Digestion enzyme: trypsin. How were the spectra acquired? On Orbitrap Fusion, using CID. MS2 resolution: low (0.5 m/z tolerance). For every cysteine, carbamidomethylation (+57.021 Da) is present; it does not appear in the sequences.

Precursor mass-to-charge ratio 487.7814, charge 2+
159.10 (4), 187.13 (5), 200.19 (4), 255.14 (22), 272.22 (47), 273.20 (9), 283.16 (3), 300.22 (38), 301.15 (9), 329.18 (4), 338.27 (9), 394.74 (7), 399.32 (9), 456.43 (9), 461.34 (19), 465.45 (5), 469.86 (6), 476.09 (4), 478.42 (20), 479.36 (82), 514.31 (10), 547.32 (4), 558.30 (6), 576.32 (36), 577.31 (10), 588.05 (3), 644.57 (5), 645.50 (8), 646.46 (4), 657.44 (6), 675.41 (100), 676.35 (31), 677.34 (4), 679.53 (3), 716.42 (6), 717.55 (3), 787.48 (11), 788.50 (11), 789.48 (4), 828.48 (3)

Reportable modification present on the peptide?
No, nothing to report.

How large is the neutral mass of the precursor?
973.548 Da, found by subtracting 1.00728 from the m/z and multiplying the difference by 2.

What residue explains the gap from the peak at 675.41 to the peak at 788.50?
The gap comes to 113.09. The residue that fits is leucine or isoleucine (L/I), residue mass 113.08.

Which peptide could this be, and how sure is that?
WLVDSARK
Confidence: confident

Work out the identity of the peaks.
a2: 272.22
b2-17: 283.16
b2: 300.22
y6^2+: 338.27
y7^2+: 394.74
b3: 399.32
y4: 461.34
b4: 514.31
y5-18: 558.30
y5: 576.32
y5 iso1: 577.31
y6-18: 657.44
y6: 675.41
y6 iso1: 676.35
y7: 788.50
y7 iso1: 789.48
b7: 828.48

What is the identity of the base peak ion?
The signal at m/z 675.41 corresponds to y6, namely the last 6 residues (VDSARK), charge 1+.

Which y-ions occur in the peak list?
y4, y5, y6 and y7.

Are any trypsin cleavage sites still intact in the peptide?
The missed-cleavage count is 1, with no cut after R7.

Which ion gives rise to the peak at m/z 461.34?
The signal at m/z 461.34 corresponds to y4, namely the last 4 residues (SARK), charge 1+.